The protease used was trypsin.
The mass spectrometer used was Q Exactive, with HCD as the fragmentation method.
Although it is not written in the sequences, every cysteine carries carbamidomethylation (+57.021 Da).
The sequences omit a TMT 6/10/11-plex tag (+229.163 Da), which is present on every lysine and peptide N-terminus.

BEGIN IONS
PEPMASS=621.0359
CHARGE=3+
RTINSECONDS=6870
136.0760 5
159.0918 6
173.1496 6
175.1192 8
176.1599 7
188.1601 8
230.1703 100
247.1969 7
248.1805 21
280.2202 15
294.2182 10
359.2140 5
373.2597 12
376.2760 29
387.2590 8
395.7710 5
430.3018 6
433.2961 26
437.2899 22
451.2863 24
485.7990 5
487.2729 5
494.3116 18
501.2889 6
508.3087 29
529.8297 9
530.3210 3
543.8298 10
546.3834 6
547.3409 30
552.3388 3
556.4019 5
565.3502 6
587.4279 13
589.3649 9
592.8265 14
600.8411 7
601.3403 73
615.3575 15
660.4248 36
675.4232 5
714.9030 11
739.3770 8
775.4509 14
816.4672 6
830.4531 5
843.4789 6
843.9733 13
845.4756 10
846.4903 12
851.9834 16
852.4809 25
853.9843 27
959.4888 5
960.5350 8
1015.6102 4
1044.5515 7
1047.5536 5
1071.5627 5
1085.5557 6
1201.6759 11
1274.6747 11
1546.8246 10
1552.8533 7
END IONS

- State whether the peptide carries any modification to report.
  Modifications to report: none.

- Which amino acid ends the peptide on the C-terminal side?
  Residue: lysine (K).

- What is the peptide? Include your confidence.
  KWQNADLNGK (99%)

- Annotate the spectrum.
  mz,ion
376.2760,y1
433.2961,y2
547.3409,y3
660.4248,y4
775.4509,y5
846.4903,y6
960.5350,y7
1274.6747,y9
587.4279,b1
294.2182,b1++
387.2590,b2++
451.2863,b3++
1015.6102,b4
508.3087,b4++
543.8298,b5++
1201.6759,b6
601.3403,b6++
714.9030,b8++
1071.5627,y8-NH3
592.8265,b6-NH3++
615.3575,precursor-NH3+++
159.0918,immonium W
230.1703,tag ion

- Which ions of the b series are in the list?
  b1, b2, b3, b4, b5, b6 and b8.